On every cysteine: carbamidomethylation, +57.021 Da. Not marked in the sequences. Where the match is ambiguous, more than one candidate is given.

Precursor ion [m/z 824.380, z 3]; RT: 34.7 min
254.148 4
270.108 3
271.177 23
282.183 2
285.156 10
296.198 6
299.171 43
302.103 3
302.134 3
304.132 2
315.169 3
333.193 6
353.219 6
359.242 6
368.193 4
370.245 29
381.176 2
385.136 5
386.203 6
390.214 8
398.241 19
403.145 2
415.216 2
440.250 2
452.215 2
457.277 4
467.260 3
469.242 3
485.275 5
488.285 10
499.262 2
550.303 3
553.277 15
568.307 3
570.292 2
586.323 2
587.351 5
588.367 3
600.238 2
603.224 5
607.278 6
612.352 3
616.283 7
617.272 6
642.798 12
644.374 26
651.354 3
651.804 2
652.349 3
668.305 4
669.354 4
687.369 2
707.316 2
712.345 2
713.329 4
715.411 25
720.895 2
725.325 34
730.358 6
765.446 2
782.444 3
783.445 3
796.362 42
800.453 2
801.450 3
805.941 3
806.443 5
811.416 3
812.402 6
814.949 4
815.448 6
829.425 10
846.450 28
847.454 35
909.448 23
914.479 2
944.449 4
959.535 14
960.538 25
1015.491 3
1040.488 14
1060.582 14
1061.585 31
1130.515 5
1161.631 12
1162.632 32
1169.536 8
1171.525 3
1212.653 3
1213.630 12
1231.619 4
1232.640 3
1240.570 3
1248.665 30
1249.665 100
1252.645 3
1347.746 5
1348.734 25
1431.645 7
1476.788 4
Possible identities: {"MATANQLVDADTAEMIAGDYGWK": "very strong, 99%"}
Mods: none
Theoretical neutral mass: 2470.1145 Da
Intensity explained: 23%
Protein: Translation initiation factor IF-2 (infB, Q1DAM6)
Location: 524-546
Order not shown by the fragments: M1-T3, A4-Q6, W22-K23
Interpreted peaks: y2 at 333.193; y3 at 390.214; y4 at 553.277; y5 at 668.305; y6 at 725.325; y7 at 796.362; y8 at 909.448; y9 at 1040.488; y10 at 1169.536; y11 at 1240.570; b3 at 304.132; b6 at 617.272; b7 at 730.358; b8 at 829.425; b9 at 944.449; b10 at 1015.491; b11 at 1130.515; b14 at 1431.645; y6-H2O at 707.316; b7-H2O at 712.345; b7-NH3 at 713.329; b8-H2O at 811.416; b8-NH3 at 812.402; internal TAE at 302.134; internal DADT at 403.145

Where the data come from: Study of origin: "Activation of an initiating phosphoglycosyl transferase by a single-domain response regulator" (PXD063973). Species: Myxococcus xanthus DK 1622. Sample conditions: strain: DK1622 background; material: cells. Peptides were generated by digestion with trypsin. The fragmentation method was HCD, and the measurements were made on Orbitrap Exploris 480.